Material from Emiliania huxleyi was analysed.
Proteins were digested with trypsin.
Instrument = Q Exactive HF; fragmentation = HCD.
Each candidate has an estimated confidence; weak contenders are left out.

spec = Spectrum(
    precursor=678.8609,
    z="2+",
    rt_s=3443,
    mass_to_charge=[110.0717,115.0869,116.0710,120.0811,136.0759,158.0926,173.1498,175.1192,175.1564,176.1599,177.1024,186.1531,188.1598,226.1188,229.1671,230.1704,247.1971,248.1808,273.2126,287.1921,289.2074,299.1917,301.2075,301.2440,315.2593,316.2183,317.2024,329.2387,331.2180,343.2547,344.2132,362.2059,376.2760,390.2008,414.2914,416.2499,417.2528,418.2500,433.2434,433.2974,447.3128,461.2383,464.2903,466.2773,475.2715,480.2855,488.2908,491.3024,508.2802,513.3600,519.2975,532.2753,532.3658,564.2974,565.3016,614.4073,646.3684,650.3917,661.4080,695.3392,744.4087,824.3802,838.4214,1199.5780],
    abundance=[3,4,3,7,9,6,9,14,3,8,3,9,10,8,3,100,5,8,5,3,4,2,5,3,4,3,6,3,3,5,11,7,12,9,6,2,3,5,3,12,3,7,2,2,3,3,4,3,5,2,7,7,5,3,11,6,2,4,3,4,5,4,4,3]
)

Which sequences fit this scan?
[+229.1629]-STTPQYAGFR (0.99)

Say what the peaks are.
[(120.08, "immonium F"), (136.08, "immonium Y"), (158.09, "y1-NH3"), (175.12, "y1"), (230.17, "tag ion"), (289.21, "a1"), (317.20, "b1"), (418.25, "b2"), (491.30, "a3"), (519.30, "b3"), (744.41, "b5"), (838.42, "y7")]

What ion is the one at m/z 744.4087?
m/z 744.4087 is identified as b5, representing the first 5 residues (STTPQ), charge 1+.

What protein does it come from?
NADH:ubiquinone oxidoreductase intermediate-associated protein 30 domain-containing protein (EHUX00137_LOCUS39654, A0A7S3TJK0), residues 105 to 114 (not unique: other genes encoding it, 4).

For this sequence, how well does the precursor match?
The computed m/z is 678.8591; the error is therefore +2.6 ppm.